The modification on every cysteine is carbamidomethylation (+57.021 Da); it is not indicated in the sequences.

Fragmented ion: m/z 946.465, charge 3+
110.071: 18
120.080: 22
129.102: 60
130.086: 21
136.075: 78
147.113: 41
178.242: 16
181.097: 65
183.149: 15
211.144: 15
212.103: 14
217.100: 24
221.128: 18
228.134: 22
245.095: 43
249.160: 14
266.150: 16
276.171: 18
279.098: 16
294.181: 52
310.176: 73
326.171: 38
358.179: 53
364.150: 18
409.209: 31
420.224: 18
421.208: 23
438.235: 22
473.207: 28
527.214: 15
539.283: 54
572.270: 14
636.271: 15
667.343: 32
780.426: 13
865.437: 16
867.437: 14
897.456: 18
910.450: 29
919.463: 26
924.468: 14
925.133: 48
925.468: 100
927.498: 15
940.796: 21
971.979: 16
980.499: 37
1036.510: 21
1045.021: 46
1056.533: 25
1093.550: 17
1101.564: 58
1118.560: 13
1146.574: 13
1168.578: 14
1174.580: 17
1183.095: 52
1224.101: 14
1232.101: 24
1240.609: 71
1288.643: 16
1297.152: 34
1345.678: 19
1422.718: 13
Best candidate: M[Oxidation]PLDYLENINKRYDEFIQTQYK (0.99)
Modifications: oxidation on M1; Theoretical neutral mass: 2836.3742 Da; Matched intensity: 82%; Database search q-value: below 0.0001; Stretches of unproven order: N8-D14
Ion assignments: 120.080 = immonium F | 129.102 = y1-H2O+ | 130.086 = y1-NH3+ | 136.075 = immonium Y | 147.113 = y1+ | 181.097 = b2-CH4SO+ | 183.149 = internal PL-CO | 211.144 = internal PL | 217.100 = a2+ | 228.134 = internal NI | 245.095 = b2+ | 279.098 = internal DY | 294.181 = b3-CH4SO+ | 310.176 = y2+ | 326.171 = internal PLD | 358.179 = b3+ | 409.209 = b4-CH4SO+ | 420.224 = y3-H2O+ | 421.208 = y3-NH3+ | 438.235 = y3+ | 473.207 = b4+ | 539.283 = y4+ | 572.270 = b5-CH4SO+ | 636.271 = b5+ | 667.343 = y5+ | 780.426 = y6+ | 897.456 = y21+++ | 925.133 = p-CH4SO+++ | 925.468 = p-CH4SO+++ 13C | 927.498 = y7+ | 940.796 = p-NH3+++ | 971.979 = y15-NH3++ | 980.499 = y15++ | 1036.510 = y16-NH3++ | 1045.021 = y16++ | 1056.533 = y8+ | 1101.564 = y17++ | 1174.580 = y18-NH3++ | 1183.095 = y18++ | 1232.101 = y19-NH3++ | 1240.609 = y19++ | 1288.643 = y20-NH3++ | 1297.152 = y20++ | 1345.678 = y21++

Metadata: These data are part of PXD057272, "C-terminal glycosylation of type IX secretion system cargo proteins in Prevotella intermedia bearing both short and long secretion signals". The sample under study is from Prevotella intermedia ATCC 25611 = DSM 20706. Conditions of this sample: strain: ATCC 25611; medium: brain-heart infusion and tryptic soy broth with hemin, vitamin K and cysteine; time: 24 h growth. Protein digestion was performed with trypsin. The mass spectrometer used for acquisition was Orbitrap Fusion Lumos.